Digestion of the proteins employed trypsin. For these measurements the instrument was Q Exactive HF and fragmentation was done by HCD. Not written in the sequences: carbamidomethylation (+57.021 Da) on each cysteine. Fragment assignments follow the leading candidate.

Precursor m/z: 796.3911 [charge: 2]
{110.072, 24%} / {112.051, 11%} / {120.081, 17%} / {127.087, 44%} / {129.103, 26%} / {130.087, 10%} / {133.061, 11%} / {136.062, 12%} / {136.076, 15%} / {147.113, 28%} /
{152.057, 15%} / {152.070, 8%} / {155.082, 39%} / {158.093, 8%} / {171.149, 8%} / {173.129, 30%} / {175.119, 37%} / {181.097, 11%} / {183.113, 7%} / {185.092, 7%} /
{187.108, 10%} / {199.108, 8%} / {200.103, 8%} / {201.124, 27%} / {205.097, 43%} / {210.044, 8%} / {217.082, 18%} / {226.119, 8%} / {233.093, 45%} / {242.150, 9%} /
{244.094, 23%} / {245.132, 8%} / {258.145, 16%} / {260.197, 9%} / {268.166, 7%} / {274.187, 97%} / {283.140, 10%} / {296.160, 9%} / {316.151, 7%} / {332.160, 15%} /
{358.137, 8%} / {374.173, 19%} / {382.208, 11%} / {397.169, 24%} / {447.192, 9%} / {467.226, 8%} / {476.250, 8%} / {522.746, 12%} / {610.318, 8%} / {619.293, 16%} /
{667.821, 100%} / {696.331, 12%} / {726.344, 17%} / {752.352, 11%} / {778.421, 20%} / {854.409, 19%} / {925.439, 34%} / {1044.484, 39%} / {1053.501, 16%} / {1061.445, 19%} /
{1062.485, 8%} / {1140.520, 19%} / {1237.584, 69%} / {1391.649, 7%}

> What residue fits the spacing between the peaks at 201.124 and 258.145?
The interval measures 57.021 and matches glycine (G), residue mass 57.021.

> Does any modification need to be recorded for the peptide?
No, none.

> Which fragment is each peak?
ion	m/z
internal GP-CO	127.087
imm Y	136.076
internal GP	155.082
y1-NH3	158.093
a2	173.129
y1	175.119
b2-H2O	183.113
internal PS	185.092
internal QA	200.103
b2	201.124
b3	258.145
internal LGP	268.166
y2	274.187
y4	476.250
y11++	619.293
y12++	667.821
y13++	696.331
y6	726.344
y7	854.409
y8	925.439
y9	1053.501
y10	1140.520
y11	1237.584
y13	1391.649

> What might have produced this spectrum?
SLGPPSQAQSYSDVR (prob. 0.99)

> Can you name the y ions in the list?
y1, y2, y4, y6, y7, y8, y9, y10, y11, y12 and y13.

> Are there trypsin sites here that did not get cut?
No missed cleavages.

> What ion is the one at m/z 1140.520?
The ion y10 accounts for m/z 1140.520: the last 10 residues (SQAQSYSDVR), charge 1+.